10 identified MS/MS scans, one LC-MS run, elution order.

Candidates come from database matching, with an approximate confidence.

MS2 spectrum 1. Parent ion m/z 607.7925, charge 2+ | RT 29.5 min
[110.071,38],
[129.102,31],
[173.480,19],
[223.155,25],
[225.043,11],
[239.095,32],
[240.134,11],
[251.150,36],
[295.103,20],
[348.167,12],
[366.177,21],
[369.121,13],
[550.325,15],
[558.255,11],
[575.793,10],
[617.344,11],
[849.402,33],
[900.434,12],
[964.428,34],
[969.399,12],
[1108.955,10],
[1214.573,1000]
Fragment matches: [(1214.573, "parent"), (110.071, "Imm-H"), (251.150, "b2"), (964.428, "y8"), (849.402, "y7"), (223.155, "a2"), (366.177, "b3"), (969.399, "b8"), (348.167, "b3-H2O"), (900.434, "y8-CH4SO"), (575.793, "parent-CH4SO^2")]
Top candidate: HLDPTEM[Oxidation]EKV, probability 90%
Precursor mass error: +4.6 ppm

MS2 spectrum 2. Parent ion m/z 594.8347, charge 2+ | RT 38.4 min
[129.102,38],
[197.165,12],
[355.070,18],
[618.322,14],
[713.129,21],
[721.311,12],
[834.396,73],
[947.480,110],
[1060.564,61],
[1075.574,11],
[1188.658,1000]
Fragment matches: [(1188.658, "parent"), (947.480, "y8"), (834.396, "y7"), (1060.564, "y9"), (618.322, "y5")]
Top candidate: KLLSESNERL, probability 90%
Precursor mass error: +3.2 ppm

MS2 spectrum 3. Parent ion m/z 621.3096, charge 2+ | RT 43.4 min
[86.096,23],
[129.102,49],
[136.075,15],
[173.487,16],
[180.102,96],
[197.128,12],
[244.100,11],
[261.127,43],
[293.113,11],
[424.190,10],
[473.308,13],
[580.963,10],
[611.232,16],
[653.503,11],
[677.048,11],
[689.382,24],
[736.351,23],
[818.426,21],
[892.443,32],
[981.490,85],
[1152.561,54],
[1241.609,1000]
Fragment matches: [(1241.609, "parent"), (981.490, "y9"), (1152.561, "b10"), (261.127, "b2"), (689.382, "y7"), (86.096, "Imm-L/I"), (818.426, "y8"), (136.075, "Imm-Y"), (473.308, "y5"), (197.128, "b2-CH4SO"), (424.190, "b3")]
Top candidate: LM[Oxidation]YESEKVGVA, probability 99%
Precursor mass error: +3.0 ppm

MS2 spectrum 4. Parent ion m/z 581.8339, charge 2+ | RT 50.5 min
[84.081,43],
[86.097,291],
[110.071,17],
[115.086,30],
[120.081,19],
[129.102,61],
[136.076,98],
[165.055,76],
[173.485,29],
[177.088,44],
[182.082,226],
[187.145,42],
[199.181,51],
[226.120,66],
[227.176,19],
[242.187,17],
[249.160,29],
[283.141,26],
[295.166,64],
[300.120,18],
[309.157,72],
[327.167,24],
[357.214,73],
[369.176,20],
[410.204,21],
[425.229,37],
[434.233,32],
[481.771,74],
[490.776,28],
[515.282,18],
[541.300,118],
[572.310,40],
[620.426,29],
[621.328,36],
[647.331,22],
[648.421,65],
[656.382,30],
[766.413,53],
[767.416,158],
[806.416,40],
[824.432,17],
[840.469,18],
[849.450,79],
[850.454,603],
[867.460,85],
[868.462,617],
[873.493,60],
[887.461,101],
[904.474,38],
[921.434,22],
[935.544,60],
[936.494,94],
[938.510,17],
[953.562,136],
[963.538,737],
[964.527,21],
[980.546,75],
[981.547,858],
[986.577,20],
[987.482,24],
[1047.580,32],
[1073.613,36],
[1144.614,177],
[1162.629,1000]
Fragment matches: [(86.097, "Imm-L/I"), (936.494, "y9"), (873.493, "b8"), (199.181, "a2"), (177.088, "y2"), (572.310, "y6"), (1073.613, "b10"), (986.577, "b9"), (227.176, "b2"), (110.071, "Imm-H")]
Top candidate: IILNHPGQISA, probability 90%
Precursor mass error: +2.3 ppm
Looks chimeric with: KLDPSPQTIY, 2+, precursor 581.31. Ions: y1 182.082, b2 242.187, y2 295.166, b3 357.214, b5 541.300, y5 621.328, b7 766.413, b8 867.460, b9 980.546

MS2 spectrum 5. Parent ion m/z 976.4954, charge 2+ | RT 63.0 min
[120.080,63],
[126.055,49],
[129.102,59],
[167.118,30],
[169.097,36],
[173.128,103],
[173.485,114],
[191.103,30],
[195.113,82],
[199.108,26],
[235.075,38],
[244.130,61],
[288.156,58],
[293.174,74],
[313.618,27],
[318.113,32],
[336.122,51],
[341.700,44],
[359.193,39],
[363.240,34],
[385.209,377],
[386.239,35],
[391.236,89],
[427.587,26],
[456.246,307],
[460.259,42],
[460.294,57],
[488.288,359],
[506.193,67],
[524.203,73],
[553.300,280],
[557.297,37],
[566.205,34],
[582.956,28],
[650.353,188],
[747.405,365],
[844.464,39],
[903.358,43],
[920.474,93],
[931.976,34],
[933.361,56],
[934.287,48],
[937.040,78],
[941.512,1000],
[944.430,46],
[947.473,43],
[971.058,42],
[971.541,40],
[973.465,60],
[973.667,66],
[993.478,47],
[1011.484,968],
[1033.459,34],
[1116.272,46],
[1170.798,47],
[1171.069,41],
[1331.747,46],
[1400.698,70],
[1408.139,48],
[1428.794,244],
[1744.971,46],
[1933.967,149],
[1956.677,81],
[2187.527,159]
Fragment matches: [(941.512, "y10"), (1011.484, "b10"), (747.405, "y8"), (488.288, "internal PPPPV"), (456.246, "y5"), (553.300, "y6"), (1428.794, "y15"), (650.353, "y7"), (391.236, "internal PPPV"), (195.113, "internal PP"), (524.203, "b5"), (506.193, "b5-H2O"), (244.130, "y3-H2O"), (336.122, "b3"), (993.478, "b10-H2O"), (1331.747, "y14"), (460.259, "internal PPPPA"), (359.193, "y4"), (844.464, "y9"), (235.075, "b2"), (169.097, "internal PA"), (318.113, "b3-H2O"), (191.103, "y2"), (167.118, "internal PP-CO"), (199.108, "internal TP")]
Top candidate: SM[Oxidation]TSTPPPPVPPPPPPPATA, probability 99%
Precursor mass error: +0.1 ppm

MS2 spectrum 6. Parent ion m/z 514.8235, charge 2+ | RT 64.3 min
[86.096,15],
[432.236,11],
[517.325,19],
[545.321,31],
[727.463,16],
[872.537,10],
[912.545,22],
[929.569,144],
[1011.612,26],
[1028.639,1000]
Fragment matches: [(1028.639, "parent"), (545.321, "b5"), (517.325, "a5"), (86.096, "Imm-L/I"), (432.236, "b4"), (872.537, "y8")]
Top candidate: RAFGIPIRV, probability 90%
Precursor mass error: +3.3 ppm

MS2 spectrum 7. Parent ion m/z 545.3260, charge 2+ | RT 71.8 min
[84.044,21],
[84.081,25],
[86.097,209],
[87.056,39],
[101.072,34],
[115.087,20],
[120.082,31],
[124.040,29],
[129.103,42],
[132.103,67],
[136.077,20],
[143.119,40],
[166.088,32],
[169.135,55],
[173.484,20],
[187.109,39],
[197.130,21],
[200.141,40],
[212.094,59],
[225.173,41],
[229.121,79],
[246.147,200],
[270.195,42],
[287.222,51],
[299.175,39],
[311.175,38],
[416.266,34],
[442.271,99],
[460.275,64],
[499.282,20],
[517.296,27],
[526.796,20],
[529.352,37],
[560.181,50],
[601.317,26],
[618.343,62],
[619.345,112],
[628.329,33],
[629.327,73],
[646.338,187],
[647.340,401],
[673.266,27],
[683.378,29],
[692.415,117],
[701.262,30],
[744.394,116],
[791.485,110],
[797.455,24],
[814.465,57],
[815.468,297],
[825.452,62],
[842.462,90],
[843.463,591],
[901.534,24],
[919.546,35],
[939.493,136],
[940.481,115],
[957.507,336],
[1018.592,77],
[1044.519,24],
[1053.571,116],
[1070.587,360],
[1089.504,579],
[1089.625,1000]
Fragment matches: [(86.097, "Imm-L/I"), (692.415, "y5"), (791.485, "y6"), (132.103, "y1"), (460.275, "y7^2"), (143.119, "a2"), (299.175, "b3"), (529.352, "y4"), (919.546, "y7"), (101.072, "Imm-Q"), (416.266, "y3"), (84.044, "Imm-Q-NH3"), (136.077, "Imm-Y")]
Top candidate: GLQVYIRQL, probability 90%
Precursor mass error: +3.0 ppm

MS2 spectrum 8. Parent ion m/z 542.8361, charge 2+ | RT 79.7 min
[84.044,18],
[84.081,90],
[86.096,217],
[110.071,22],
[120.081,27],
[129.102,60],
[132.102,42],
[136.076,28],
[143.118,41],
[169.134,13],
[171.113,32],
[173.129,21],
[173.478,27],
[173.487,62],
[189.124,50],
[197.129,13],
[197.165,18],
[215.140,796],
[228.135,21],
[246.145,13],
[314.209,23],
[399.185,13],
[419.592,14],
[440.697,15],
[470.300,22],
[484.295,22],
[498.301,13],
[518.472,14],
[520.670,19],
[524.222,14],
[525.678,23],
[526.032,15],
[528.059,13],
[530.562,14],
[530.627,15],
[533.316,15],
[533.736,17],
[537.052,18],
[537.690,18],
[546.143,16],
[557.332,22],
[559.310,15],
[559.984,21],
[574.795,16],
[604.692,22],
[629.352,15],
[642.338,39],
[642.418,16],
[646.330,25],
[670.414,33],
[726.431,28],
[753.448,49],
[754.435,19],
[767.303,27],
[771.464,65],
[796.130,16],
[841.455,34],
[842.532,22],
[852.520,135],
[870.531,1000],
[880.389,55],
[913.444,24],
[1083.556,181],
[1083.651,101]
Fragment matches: [(870.531, "b8"), (215.140, "y2"), (86.096, "Imm-L/I"), (852.520, "b8-H2O"), (84.081, "Imm-K-NH3"), (771.464, "b7"), (753.448, "b7-H2O"), (670.414, "b6"), (314.209, "y3"), (557.332, "b5"), (470.300, "b4"), (842.532, "a8"), (484.295, "b9^2"), (754.435, "b7-NH3"), (642.418, "a6"), (197.129, "y2-H2O")]
Top candidate: KLLDSITVPV, probability 99%
Precursor mass error: +3.4 ppm

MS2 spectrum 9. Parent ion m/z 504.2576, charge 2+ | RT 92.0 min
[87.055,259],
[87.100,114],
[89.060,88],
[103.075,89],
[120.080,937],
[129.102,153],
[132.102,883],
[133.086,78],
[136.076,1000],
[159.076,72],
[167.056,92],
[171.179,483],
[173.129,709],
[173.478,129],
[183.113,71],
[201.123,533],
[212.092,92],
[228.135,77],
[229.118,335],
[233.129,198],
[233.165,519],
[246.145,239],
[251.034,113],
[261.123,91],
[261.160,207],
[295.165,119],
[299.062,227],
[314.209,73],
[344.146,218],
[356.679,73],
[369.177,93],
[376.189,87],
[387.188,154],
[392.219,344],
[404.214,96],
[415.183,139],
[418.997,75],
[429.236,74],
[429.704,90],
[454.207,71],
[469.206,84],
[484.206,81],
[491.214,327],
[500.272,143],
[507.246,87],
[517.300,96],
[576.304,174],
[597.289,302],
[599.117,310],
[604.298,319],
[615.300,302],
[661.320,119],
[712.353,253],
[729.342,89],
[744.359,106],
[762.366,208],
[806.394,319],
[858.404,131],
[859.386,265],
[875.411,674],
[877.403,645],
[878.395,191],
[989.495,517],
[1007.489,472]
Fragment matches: [(120.080, "Imm-F"), (132.102, "y1"), (233.165, "a2"), (229.118, "y2-NH3"), (491.214, "b4"), (604.298, "b5"), (615.300, "y6-NH3"), (859.386, "b8-NH3"), (87.055, "Imm-N"), (246.145, "y2"), (344.146, "internal LDD"), (762.366, "b7"), (261.160, "b2"), (576.304, "a5"), (387.188, "y4-NH3"), (500.272, "y5-NH3"), (858.404, "b8-H2O"), (661.320, "b6"), (744.359, "b7-H2O"), (404.214, "y4"), (517.300, "y5"), (729.342, "y7-H2O"), (376.189, "b3"), (228.135, "y2-H2O")]
Top candidate: FLDDLGTNL, probability 99%
Precursor mass error: +3.5 ppm

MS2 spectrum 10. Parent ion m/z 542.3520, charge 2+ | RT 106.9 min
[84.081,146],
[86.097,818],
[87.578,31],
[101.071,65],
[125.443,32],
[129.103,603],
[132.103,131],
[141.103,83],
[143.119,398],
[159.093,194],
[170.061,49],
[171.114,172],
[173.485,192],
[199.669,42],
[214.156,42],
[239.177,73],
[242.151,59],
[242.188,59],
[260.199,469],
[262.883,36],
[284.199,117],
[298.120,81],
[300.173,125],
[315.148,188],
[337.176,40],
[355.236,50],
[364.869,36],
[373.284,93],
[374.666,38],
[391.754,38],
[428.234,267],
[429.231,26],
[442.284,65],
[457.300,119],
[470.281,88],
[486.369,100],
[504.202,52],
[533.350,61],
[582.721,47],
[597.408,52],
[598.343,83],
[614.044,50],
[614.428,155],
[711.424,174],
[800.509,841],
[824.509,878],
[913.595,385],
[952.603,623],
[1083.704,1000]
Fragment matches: [(1083.704, "parent"), (824.509, "b7"), (800.509, "y6"), (86.097, "Imm-L/I"), (952.603, "b8"), (260.199, "y2"), (143.119, "a2"), (913.595, "y7"), (428.234, "internal LWQ"), (159.093, "Imm-W"), (315.148, "internal WQ"), (711.424, "b6"), (171.114, "b2"), (614.428, "y5"), (84.081, "Imm-K-NH3"), (132.103, "y1"), (300.173, "internal LW"), (457.300, "y7^2"), (284.199, "b3"), (486.369, "y4"), (373.284, "y3"), (470.281, "b4"), (598.343, "b5"), (101.071, "Imm-Q"), (442.284, "a4"), (533.350, "parent-H2O^2"), (242.188, "y2-H2O"), (242.151, "internal QI"), (355.236, "internal QII"), (214.156, "internal QI-CO")]
Top candidate: GLLWQIIKI, probability 99%
Precursor mass error: +3.9 ppm

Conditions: The sample under study is from Homo sapiens. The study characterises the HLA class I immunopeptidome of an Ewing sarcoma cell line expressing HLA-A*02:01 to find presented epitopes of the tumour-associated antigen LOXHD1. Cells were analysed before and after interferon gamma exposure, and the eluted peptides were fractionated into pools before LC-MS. Was there a digestion step? No, the peptides were measured without protease treatment. Instrument used: Orbitrap Fusion.